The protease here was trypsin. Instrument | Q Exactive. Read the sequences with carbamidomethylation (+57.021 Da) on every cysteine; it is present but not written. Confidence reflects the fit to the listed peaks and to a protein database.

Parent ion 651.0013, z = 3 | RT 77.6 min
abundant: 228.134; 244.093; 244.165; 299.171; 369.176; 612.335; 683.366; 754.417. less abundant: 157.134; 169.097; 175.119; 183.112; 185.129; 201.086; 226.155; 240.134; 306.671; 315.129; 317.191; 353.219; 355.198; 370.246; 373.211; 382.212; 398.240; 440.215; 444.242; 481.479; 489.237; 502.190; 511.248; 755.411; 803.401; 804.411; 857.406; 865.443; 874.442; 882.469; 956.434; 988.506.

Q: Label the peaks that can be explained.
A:
169.097: int AP
201.086: int AE
226.155: y2-H2O
228.134: b2
240.134: int AAP
244.165: y2
299.171: b3
306.671: y6++
355.198: y3-H2O
369.176: int PAAE
370.246: a4
373.211: y3
398.240: b4
444.242: y4
612.335: y6
683.366: y7
754.417: y8
865.443: y9-NH3
882.469: y9
956.434: b11

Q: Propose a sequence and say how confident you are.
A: LNAVSAGGNDGLQAAPAAEPK
How sure: 99%
Not ruled out: none

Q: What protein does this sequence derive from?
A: Ribonucleoside-diphosphate reductase (nrdA, Q9I4I1), residues 924 to 944.

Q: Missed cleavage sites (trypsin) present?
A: None were missed.

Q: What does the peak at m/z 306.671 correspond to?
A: That's y6++ at m/z 306.671, in other words the last 6 residues (PAAEPK), charge 2+.

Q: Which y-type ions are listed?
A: y2, y3, y4, y6, y7, y8 and y9.